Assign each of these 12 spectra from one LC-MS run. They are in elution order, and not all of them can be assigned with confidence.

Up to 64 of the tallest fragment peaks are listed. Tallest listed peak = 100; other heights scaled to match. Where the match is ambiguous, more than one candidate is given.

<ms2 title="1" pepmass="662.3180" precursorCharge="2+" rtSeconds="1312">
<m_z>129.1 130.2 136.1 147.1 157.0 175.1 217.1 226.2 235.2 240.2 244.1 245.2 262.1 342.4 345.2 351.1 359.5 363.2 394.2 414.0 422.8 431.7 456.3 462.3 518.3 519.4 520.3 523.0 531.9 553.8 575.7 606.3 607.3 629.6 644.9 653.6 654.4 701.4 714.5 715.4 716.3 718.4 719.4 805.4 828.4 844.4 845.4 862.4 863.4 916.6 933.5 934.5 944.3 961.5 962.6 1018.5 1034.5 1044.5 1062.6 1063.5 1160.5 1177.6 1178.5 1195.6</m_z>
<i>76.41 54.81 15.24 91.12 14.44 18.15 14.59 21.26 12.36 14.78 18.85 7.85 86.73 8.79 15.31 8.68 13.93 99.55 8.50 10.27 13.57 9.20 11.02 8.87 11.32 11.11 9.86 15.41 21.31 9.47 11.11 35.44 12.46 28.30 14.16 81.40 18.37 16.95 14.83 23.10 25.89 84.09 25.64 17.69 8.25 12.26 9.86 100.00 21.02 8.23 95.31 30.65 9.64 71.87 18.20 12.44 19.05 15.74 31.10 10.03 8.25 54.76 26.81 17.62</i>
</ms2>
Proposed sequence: RGQNFDSGVTDK
Estimated confidence: 99%
Mass error: -0.0 ppm | Protein match: Cell division control protein Cdc48 (MSMEG_0858, A0QQS4) | Residues the ladder does not order: R1-Q3, F5-D6
Identified fragments:
147.1	y1
262.1	y2
363.2	y3
462.3	y4
519.4	y5
606.3	y6
342.4	b3
456.3	b4
718.4	b6
805.4	b7
862.4	b8
961.5	b9
1062.6	b10
531.9	b10++
1177.6	b11
345.2	y3-H2O
844.4	b8-H2O
944.3	b9-NH3
1044.5	b10-H2O
1160.5	b11-NH3
129.1	a1
1034.5	a10
653.6	precursor-H2O++
607.3	y6 13C
719.4	b6 13C
863.4	b8 13C
962.6	b9 13C
1063.5	b10 13C
1178.5	b11 13C

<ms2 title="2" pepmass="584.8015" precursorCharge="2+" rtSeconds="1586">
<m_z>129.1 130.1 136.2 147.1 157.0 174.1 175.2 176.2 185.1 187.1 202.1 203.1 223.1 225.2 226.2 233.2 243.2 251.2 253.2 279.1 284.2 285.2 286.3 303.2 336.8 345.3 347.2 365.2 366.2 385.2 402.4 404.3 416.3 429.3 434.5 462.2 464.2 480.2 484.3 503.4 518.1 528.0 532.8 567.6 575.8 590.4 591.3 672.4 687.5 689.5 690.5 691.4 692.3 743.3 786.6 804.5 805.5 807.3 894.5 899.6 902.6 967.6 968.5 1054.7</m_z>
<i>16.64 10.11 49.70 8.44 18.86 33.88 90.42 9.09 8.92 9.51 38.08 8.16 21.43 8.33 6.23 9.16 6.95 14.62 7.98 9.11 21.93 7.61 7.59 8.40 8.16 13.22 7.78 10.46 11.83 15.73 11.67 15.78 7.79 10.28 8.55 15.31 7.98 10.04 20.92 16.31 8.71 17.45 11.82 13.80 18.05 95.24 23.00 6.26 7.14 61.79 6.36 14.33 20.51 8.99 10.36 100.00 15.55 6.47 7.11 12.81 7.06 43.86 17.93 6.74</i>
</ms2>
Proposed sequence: NSYDVSSLKR
Estimated confidence: 99%
Mass error: +0.0 ppm | Protein match: Fatty-acid-CoA ligase FadD4 (fadD4, I7G1G2) | Residues the ladder does not order: none
Identified fragments:
175.2	y1
303.2	y2
416.3	y3
503.4	y4
590.4	y5
689.5	y6
345.3	y6++
804.5	y7
967.6	y8
484.3	y8++
1054.7	y9
528.0	y9++
202.1	b2
365.2	b3
480.2	b4
672.4	y6-NH3
185.1	b2-NH3
347.2	b3-H2O
462.2	b4-H2O
174.1	a2
575.8	precursor-H2O++
136.2	immonium Y
591.3	y5 13C
690.5	y6 13C
805.5	y7 13C
968.5	y8 13C

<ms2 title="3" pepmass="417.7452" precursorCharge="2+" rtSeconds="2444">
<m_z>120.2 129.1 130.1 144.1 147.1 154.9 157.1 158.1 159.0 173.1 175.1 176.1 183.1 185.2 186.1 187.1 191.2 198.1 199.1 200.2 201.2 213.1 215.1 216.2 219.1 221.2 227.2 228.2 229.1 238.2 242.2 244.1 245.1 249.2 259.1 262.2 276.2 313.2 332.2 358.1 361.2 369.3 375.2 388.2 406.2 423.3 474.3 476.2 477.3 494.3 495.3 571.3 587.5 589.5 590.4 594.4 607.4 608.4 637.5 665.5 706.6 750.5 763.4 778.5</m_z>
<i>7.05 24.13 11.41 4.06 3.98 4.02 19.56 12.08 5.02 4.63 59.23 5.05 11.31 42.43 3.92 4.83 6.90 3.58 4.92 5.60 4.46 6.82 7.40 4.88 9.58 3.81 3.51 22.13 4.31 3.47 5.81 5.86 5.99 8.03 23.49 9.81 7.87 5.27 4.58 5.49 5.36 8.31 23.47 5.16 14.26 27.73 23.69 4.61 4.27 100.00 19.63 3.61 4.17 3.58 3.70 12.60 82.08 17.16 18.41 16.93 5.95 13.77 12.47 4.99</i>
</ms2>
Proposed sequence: AGVIAFTR
Estimated confidence: 99%
Mass error: -0.1 ppm | Protein match: 2-deoxy-D-gluconate 3-dehydrogenase (MSMEG_4117, A0QZR1) | Residues the ladder does not order: none
Identified fragments:
175.1	y1
276.2	y2
423.3	y3
494.3	y4
607.4	y5
763.4	y7
129.1	b2
228.2	b3
157.1	y1-H2O
259.1	y2-NH3
406.2	y3-NH3
476.2	y4-H2O
589.5	y5-H2O
590.4	y5-NH3
200.2	a3
313.2	a4
120.2	immonium F
495.3	y4 13C
608.4	y5 13C

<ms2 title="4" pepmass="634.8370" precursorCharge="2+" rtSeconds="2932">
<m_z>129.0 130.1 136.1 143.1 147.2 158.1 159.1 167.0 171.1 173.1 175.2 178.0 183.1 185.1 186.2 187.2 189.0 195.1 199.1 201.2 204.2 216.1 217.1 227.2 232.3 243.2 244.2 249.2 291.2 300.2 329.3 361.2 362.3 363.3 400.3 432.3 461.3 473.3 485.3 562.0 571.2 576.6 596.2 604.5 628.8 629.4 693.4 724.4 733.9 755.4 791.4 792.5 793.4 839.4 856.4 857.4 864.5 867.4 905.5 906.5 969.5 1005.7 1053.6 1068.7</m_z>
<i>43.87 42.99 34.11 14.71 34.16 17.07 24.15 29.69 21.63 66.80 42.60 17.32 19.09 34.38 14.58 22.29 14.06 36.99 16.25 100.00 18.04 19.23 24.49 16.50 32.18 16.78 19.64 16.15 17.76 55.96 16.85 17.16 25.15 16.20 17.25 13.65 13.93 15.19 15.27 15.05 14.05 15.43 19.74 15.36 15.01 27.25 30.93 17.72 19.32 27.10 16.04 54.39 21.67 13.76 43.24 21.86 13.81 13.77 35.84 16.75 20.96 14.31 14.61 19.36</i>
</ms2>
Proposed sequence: SLVLYSQM[+15.9949]VGR
Estimated confidence: 99%
Mass error: -0.0 ppm | Protein match: Type III restriction enzyme (MSMEI_1204, I7F7X4) | Residues the ladder does not order: S1-L2, S6-Q7, M8-V9
Identified fragments:
175.2	y1
232.3	y2
693.4	y6
856.4	y7
969.5	y8
485.3	y8++
1068.7	y9
201.2	b2
300.2	b3
791.4	b7
158.1	y1-NH3
839.4	y7-NH3
183.1	b2-H2O
173.1	a2
136.1	immonium Y
857.4	y7 13C

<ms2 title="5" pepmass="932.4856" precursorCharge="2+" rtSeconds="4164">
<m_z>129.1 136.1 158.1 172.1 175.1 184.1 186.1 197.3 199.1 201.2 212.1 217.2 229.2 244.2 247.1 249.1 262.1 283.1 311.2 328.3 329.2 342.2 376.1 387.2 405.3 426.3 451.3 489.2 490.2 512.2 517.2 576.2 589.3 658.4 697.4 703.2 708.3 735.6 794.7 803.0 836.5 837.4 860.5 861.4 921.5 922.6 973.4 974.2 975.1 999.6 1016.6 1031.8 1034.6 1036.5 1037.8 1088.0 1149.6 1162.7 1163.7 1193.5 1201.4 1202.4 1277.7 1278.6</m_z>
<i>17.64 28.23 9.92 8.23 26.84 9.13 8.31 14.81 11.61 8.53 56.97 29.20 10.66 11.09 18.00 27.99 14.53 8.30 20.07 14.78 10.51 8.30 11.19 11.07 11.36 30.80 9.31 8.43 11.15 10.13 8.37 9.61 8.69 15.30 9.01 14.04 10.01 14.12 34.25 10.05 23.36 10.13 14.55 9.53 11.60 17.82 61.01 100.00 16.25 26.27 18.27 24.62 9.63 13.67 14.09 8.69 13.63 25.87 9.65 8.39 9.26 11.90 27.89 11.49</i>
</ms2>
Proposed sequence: unassigned

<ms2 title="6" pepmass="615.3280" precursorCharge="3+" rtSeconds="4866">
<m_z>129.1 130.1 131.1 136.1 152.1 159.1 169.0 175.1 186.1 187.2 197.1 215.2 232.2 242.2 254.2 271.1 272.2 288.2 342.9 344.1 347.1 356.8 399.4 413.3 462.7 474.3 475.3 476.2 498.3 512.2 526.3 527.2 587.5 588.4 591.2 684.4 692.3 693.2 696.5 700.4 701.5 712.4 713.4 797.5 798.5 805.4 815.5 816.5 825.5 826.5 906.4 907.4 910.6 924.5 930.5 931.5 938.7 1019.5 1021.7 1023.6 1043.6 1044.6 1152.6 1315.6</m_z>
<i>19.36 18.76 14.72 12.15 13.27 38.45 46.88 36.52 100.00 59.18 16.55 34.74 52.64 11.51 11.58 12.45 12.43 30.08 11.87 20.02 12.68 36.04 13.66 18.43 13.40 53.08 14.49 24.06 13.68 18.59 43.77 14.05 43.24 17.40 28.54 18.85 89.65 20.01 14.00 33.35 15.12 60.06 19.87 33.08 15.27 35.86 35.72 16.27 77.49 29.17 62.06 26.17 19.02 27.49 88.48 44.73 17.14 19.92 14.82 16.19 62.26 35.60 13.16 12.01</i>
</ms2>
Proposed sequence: RQQLWLITLTDEDGR
Estimated confidence: 99%
Mass error: +1.8 ppm | Residues the ladder does not order: R1-Q3
Identified fragments:
175.1	y1
232.2	y2
347.1	y3
476.2	y4
591.2	y5
692.3	y6
805.4	y7
906.4	y8
1019.5	y9
413.3	b3
526.3	b4
712.4	b5
356.8	b5++
825.5	b6
938.7	b7
1152.6	b9
129.1	a1
498.3	a4
684.4	a5
159.1	immonium W
527.2	b4 13C
693.2	y6 13C
713.4	b5 13C
826.5	b6 13C
907.4	y8 13C

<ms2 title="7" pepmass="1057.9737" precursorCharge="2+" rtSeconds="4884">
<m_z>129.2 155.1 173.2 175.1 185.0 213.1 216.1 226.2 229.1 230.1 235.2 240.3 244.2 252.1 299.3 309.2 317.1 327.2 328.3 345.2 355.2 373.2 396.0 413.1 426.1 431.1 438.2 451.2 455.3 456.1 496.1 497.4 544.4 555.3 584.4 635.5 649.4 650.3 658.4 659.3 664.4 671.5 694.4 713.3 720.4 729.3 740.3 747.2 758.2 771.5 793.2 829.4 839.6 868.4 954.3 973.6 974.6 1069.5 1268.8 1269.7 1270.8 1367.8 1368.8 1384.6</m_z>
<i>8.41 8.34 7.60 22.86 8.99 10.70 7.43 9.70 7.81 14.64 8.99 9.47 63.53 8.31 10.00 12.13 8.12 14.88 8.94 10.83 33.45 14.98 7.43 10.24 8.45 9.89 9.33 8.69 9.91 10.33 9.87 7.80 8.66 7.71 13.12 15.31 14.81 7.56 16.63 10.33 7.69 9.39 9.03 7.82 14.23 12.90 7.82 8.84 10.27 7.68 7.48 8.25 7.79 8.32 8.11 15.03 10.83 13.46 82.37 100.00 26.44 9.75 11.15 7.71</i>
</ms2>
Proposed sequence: GDATQEETDVDSFAYLEPK
Estimated confidence: 99%
Mass error: +0.0 ppm | Protein match: Catalase-peroxidase 1 (katG1, A0R609) | Residues the ladder does not order: G1-D2, A3-T4, Q5-E7, T8-V10, D11-F13, Y15-L16, P18-K19
Identified fragments:
244.2	y2
373.2	y3
649.4	y5
720.4	y6
1069.5	y9
1384.6	y12
173.2	b2
345.2	b4
129.2	y1-H2O
355.2	y3-H2O
155.1	b2-H2O
327.2	b4-H2O
455.3	b5-H2O
456.1	b5-NH3
713.3	b7-H2O
216.1	a3
317.1	a4
226.2	y2-H2O or b3-H2O
650.3	y5 13C

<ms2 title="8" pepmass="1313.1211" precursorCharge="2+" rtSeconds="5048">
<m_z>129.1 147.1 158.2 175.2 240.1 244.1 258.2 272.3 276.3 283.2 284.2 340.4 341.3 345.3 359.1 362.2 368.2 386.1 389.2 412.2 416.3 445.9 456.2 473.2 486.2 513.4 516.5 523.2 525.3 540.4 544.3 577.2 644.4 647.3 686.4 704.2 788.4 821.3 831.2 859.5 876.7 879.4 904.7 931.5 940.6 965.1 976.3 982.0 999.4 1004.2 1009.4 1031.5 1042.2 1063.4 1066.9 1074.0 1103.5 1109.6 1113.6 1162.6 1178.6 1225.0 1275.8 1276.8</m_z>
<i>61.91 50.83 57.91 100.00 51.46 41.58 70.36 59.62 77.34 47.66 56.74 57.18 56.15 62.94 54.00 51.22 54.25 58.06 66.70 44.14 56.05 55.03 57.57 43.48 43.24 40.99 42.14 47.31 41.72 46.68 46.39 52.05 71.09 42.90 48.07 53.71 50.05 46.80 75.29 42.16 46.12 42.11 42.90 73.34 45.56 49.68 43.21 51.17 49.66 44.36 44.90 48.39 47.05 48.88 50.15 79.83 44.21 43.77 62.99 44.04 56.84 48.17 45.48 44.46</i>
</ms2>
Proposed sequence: GVGATENAEGFGTEQM[+15.9949]VADTAALIEK
Estimated confidence: 90%
Mass error: +0.0 ppm | Residues the ladder does not order: G1-T5, E6-V17, A18-T20, A21-L23
Identified fragments:
147.1	y1
276.3	y2
389.2	y3
644.4	y6
931.5	y9
386.1	b5
368.2	b5-H2O
129.1	a2 or y1-H2O

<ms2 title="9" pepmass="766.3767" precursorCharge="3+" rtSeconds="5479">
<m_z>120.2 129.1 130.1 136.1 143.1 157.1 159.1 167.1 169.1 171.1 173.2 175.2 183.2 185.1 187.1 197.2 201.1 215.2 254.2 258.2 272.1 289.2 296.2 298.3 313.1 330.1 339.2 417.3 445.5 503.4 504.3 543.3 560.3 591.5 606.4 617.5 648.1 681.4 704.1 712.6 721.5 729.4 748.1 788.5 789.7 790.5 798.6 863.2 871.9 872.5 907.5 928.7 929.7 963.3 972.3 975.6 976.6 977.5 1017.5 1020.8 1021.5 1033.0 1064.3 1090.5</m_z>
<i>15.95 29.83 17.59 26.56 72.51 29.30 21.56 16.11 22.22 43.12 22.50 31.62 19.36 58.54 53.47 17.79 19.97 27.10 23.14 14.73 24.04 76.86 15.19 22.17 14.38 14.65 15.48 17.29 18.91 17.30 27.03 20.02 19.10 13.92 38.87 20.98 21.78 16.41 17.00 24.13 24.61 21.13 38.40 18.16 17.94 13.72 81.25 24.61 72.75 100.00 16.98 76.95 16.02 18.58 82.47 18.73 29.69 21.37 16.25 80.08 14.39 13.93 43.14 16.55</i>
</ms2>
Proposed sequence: GLSPSIFTAELFSTGNDRDNR
Estimated confidence: 99%
Mass error: -0.1 ppm | Residues the ladder does not order: G1-L2, F12-D17, R18-D19
Identified fragments:
175.2	y1
289.2	y2
560.3	y4
591.5	y10++
648.1	y11++
712.6	y12++
748.1	y13++
798.6	y14++
871.9	y15++
928.7	y16++
972.3	y17++
1020.8	y18++
1064.3	y19++
171.1	b2
258.2	b3
157.1	y1-H2O
543.3	y4-NH3
1017.5	y9-NH3
143.1	a2
120.2	immonium F

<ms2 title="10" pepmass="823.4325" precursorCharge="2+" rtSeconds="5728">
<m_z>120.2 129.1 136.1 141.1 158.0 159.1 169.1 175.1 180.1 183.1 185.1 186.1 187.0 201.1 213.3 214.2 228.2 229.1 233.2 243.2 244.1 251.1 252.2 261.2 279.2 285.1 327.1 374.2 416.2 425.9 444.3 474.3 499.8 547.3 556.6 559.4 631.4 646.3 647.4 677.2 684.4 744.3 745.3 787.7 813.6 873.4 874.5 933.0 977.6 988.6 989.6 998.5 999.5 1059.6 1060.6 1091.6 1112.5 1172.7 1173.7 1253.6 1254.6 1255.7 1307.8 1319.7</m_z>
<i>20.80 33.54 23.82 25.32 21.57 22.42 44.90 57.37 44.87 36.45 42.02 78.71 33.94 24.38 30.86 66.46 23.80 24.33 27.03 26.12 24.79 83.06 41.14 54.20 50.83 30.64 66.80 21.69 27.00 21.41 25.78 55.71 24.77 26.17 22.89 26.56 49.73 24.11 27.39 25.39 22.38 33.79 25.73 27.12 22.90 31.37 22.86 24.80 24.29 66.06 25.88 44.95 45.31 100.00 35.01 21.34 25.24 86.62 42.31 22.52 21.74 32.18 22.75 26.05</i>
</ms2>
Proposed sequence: NVLM[+15.9949]IADEIQSGLAR
Estimated confidence: 99%
Mass error: -0.0 ppm | Residues the ladder does not order: N1-V2, Q10-S11, G12-A14
Identified fragments:
175.1	y1
416.2	y4
631.4	y6
744.3	y7
873.4	y8
988.6	y9
1059.6	y10
1172.7	y11
1319.7	y12
214.2	b2
327.1	b3
474.3	b4
228.2	y2-H2O
229.1	y2-NH3
998.5	b9-NH3
186.1	a2
559.4	a5
989.6	y9 13C
1060.6	y10 13C
1173.7	y11 13C

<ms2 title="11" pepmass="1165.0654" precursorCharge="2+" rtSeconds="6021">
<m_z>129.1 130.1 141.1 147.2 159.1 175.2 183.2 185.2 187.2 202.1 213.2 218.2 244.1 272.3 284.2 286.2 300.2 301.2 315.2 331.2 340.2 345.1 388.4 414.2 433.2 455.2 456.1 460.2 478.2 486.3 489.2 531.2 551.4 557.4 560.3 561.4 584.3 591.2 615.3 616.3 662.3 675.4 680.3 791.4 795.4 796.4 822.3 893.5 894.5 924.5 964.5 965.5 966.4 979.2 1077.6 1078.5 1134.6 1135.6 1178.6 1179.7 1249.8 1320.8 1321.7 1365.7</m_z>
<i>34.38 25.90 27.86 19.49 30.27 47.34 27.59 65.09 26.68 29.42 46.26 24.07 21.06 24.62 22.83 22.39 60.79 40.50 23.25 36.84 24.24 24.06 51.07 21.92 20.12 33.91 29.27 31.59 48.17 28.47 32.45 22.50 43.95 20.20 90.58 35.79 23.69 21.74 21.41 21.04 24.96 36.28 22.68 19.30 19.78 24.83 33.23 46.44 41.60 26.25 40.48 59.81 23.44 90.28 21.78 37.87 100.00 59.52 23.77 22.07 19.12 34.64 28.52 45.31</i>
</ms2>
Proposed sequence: VLFGGTDFATGEPIEDEYGLAK
Estimated confidence: 99%
Mass error: +0.0 ppm | Protein match: Medium/long-chain-fatty-acid--CoA/3-oxocholest-4-en-26-oate--CoA ligase (fadD19, A0R4Q2) | Residues the ladder does not order: V1-L2, F3-T10, G11-E12, P13-I14
Identified fragments:
147.2	y1
218.2	y2
331.2	y3
388.4	y4
551.4	y5
680.3	y6
795.4	y7
924.5	y8
1134.6	y10
1320.8	y12
213.2	b2
129.1	y1-H2O
557.4	b6-H2O
185.2	a2
662.3	a7 or y6-H2O
1135.6	y10 13C
1321.7	y12 13C

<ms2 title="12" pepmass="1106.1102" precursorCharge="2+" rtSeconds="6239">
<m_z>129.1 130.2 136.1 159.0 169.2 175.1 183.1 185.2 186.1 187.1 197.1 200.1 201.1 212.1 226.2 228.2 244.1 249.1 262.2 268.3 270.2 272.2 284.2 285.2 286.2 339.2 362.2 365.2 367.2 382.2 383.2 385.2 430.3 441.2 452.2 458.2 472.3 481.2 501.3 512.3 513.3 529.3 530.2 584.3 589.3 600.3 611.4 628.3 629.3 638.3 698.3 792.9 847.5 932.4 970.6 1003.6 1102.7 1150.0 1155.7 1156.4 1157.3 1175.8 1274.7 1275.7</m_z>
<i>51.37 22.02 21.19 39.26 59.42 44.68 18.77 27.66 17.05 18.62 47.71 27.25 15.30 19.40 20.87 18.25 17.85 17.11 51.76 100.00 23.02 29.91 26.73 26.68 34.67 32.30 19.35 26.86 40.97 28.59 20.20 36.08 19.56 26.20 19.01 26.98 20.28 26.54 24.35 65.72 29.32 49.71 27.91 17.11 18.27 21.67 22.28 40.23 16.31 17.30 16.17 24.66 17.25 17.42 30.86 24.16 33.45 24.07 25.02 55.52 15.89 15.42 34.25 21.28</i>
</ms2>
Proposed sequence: FNPVAVPVLGDVGVTASALTQR
Estimated confidence: 90%
Mass error: -0.0 ppm | Protein match: Thiamine pyrophosphate enzyme-like TPP binding protein (MSMEI_5442, I7FSS5) | Residues the ladder does not order: F1-N2, P3-V4, P7-L9, G10-D11, G13-V14, T15-Q21
Identified fragments:
175.1	y1
847.5	y8
1003.6	y10
1102.7	y11
1274.7	y13
262.2	b2
458.2	b4
529.3	b5
628.3	b6
244.1	b2-H2O
441.2	b4-NH3
512.3	b5-NH3
611.4	b6-NH3
430.3	a4
501.3	a5
600.3	a6
513.3	b5-NH3 13C
629.3	b6 13C
1275.7	y13 13C

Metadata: The sample under study is from Mycolicibacterium smegmatis. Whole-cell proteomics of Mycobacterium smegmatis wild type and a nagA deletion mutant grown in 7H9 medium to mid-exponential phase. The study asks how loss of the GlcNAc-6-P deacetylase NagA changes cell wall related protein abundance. Cells grown in 7H9 to OD600 0.8, lysed by lysozyme, bead-beating and sonication; proteins run briefly on SDS-PAGE, in-gel trypsin digestion; nanoLC on Orbitrap Fusion, HCD, label-free. Sample details: material: whole cells; medium: Middlebrook 7H9; time: mid-exponential phase (OD600 0.8); genotype: wild type. Enzymatic digestion was performed using trypsin. What were the spectra measured on? Orbitrap Fusion. Fragment tolerance: 0.5 m/z.